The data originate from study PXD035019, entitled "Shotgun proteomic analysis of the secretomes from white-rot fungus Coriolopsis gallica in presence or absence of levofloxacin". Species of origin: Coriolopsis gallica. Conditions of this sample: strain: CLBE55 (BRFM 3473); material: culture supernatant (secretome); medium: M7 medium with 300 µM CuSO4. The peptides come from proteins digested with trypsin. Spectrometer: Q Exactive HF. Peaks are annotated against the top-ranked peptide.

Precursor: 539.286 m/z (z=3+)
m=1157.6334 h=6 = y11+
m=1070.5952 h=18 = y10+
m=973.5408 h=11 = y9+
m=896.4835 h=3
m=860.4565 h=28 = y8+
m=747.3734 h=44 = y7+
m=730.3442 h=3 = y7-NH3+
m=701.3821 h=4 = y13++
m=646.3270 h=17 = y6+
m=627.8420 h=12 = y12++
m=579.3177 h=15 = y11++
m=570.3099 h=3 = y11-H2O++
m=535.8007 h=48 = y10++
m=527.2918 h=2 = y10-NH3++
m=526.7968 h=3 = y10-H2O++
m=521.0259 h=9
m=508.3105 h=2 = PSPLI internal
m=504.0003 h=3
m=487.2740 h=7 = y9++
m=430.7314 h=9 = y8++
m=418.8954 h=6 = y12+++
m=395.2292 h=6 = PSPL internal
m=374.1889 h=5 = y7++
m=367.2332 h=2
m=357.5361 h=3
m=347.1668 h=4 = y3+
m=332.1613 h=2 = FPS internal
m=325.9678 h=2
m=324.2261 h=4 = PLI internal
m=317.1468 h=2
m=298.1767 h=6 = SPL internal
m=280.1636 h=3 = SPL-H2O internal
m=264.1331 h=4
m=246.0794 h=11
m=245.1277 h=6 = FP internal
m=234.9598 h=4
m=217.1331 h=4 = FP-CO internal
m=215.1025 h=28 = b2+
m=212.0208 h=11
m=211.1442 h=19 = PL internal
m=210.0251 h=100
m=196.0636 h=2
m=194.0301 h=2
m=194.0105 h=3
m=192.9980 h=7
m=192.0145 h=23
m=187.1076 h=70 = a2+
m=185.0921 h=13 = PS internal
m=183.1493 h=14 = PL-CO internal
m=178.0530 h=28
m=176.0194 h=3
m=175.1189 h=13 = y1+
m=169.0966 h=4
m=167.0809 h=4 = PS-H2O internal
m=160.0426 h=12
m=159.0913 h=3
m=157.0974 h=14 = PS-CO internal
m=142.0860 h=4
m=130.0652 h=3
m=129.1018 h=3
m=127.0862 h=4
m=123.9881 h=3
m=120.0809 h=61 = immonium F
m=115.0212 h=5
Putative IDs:
* DVFPSPLITGNKGDR (confidence 99%)
Formula: C71H114N20O23
Calculated mass: 1614.8366 Da
Cleavages seen: 10 of 14
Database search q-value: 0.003
Observed mass: 1614.836 Da
Order taken from the database: D1-V2, G10-K12, G13-D14